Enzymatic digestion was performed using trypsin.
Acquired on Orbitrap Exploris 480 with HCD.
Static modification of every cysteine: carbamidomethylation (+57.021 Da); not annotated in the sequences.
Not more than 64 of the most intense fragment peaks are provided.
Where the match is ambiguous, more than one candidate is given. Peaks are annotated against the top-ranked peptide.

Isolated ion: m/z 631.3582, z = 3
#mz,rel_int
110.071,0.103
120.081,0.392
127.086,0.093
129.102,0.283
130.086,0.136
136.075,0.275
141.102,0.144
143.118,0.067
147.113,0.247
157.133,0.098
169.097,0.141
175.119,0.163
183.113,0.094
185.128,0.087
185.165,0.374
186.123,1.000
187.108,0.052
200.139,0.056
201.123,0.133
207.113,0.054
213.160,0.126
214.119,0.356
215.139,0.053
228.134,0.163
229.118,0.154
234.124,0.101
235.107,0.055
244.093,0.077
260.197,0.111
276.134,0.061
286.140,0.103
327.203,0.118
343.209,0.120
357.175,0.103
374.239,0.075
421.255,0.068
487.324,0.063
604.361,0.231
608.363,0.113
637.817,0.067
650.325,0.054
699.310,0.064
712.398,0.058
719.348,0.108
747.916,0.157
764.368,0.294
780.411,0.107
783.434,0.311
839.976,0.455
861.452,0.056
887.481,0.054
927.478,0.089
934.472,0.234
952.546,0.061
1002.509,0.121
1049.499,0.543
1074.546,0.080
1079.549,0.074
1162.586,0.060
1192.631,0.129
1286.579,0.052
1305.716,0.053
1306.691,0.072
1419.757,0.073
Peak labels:
ion	m/z
y1-18	129.102
y1-17	130.086
y1	147.113
a2	186.123
b2	214.119
y2	260.197
b3	327.203
internal-ELN	357.175
y3	374.239
y4	487.324
y11(2+)	604.361
y13(2+)	712.398
y14(2+)	747.916
y15(2+)	783.434
y16(2+)	839.976
y9	952.546
y12-17	1305.716
Call: NVLAATDVRPAPAELNLK [99%]
Modifications: none | Formula: C83H142N24O26 | Precursor mass error: +0.0 ppm | Matched intensity: 39% | Residues whose order the peaks leave open: N1-V2, T6-D7, V8-R9, P10-E14